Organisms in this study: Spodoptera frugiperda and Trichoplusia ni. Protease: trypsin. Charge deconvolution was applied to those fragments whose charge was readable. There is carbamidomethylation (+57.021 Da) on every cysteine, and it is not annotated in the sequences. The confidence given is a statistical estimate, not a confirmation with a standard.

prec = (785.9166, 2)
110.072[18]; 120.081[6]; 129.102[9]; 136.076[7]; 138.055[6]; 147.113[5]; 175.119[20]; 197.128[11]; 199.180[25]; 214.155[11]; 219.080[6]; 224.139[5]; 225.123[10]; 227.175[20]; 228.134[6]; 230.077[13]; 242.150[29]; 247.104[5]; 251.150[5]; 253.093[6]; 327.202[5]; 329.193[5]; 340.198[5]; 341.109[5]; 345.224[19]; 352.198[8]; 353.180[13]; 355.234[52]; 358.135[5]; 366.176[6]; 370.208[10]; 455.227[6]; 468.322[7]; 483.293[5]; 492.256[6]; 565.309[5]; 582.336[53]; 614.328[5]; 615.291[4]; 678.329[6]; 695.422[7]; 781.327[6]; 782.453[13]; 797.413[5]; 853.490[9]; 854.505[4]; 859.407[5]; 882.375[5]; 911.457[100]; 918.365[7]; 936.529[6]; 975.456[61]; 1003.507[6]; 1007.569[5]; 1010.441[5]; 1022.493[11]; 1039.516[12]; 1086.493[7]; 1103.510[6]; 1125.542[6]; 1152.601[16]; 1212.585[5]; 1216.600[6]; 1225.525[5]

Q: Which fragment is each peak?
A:
| m/z | ion |
|---|---|
| 175.119 | y1 |
| 345.224 | y3 |
| 678.329 | y6 |
| 975.456 | y9 |
| 1103.510 | y10 |
| 1216.600 | y11 |
| 227.175 | b2 |
| 355.234 | b3 |
| 468.322 | b4 |
| 614.328 | y6-CH4SO |
| 911.457 | y9-CH4SO |
| 1039.516 | y10-CH4SO |
| 1086.493 | y10-NH3 |
| 1152.601 | y11-CH4SO |
| 199.180 | a2 |
| 370.208 | int QLQ |
| 483.293 | int LQLQ |

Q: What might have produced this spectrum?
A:
1. LLQLQPAEM(ox)ADVAR: high

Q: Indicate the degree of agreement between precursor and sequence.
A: +0.1 ppm, based on a calculated m/z of 785.9165.

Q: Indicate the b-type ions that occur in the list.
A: b2, b3 and b4.